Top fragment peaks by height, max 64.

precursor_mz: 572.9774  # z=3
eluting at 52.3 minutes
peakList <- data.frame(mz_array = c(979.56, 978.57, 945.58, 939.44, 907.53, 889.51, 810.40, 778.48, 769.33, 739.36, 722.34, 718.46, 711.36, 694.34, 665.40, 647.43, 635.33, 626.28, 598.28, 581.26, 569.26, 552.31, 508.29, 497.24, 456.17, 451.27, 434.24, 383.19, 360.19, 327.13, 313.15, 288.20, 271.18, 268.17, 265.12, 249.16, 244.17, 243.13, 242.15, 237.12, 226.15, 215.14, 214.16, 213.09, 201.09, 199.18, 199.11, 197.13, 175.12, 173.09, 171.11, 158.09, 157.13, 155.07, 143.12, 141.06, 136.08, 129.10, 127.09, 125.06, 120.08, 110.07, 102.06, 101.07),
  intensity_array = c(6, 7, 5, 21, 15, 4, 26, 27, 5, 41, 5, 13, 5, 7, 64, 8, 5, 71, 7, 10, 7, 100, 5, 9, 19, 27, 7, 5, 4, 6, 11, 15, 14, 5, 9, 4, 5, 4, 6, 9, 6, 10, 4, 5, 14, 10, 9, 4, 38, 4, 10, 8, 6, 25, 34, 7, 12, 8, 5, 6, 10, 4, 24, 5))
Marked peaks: y1 +R (175.12), y2 +I (288.20), y3 +Y (451.27), y4 +T (552.31), y5 +I (665.40), y6 +L (778.48), y7 +E (907.53), y8 +A (978.57), b1 +[+57.0215]-L (171.11), b2 +P (268.17), b3 +D (383.19), b4 +N (497.24), b5 +E (626.28), b6 +L (739.36), b7 +A (810.40), b8 +E (939.44), y1-NH3 (158.09), y2-NH3 (271.18), y3-NH3 (434.24), y7-H2O (889.51), b6-NH3 (722.34), a1 (143.12), a5 (598.28), a6 (711.36), internal AE-CO (173.09), internal IT-H2O (197.13), internal AE (201.09), internal PD (213.09), internal IT (215.14), internal TY-CO (237.12), internal EL (243.13), internal TY (265.12), internal PDN (327.13), internal PDNE (456.17), internal PDNEL (569.26), imm E (102.06), imm Y (136.08)
Sequences that fit:
1) [+57.0215]-LPDNELAELITYIR | 90%
Monoisotopic mass: 1715.9094 Da
Precursor error: +0.6 ppm
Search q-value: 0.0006
Observed mass: 1715.910 Da

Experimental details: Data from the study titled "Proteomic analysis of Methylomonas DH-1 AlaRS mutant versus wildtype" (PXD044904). Sample source (organism): Methylomonas sp. Recorded for this sample: strain: DH-1; material: cells; medium: nitrate mineral salts medium with 20% methane. Protease for the digest: trypsin. Spectra from Q Exactive Plus, fragmentation method HCD.